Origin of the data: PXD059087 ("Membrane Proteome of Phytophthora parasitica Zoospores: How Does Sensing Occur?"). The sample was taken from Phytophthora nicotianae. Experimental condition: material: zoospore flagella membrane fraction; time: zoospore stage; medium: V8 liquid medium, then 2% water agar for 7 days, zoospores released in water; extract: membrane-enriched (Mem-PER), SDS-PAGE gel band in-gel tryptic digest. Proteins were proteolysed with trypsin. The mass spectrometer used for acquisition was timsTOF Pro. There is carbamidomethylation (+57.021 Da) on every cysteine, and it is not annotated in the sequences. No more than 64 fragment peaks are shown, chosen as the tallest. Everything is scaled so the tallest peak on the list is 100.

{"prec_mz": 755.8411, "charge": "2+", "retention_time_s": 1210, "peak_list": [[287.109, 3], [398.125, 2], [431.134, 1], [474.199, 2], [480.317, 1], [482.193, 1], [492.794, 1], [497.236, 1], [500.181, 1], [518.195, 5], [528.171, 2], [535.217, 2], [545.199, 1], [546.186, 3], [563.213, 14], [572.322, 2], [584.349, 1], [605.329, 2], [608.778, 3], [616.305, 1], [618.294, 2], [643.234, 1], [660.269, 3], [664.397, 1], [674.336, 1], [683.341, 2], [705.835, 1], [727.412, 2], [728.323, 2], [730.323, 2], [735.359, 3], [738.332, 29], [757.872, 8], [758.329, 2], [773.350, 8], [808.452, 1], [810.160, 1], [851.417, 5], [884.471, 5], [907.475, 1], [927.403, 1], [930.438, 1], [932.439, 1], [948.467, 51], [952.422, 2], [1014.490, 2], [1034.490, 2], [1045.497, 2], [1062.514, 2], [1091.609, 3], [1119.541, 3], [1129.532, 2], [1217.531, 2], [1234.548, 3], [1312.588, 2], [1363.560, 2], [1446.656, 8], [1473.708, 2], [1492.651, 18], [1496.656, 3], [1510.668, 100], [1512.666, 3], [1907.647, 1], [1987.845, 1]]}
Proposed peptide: FEDGNPIGNCM(ox)IK
Probability correct: 99%
Modified residues: oxidation on M11 | Elemental formula: C63H99N17O22S2 | Monoisotopic mass: 1509.6592 Da | Error: +5.6 ppm | Bond coverage: 5 of 12 | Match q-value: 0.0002
Fragment ions:
ion	m/z
a5	535.217
b5-18	545.199
b5-17	546.186
b5	563.213
y11-18^2	608.778
b6-17	643.234
b6	660.269
y6-64	674.336
y6	738.332
b7	773.350
y7	851.417
y8-64	884.471
y8	948.467
y9-17	1045.497
y9	1062.514
y10	1119.541
y11-17	1217.531
precursor	1510.668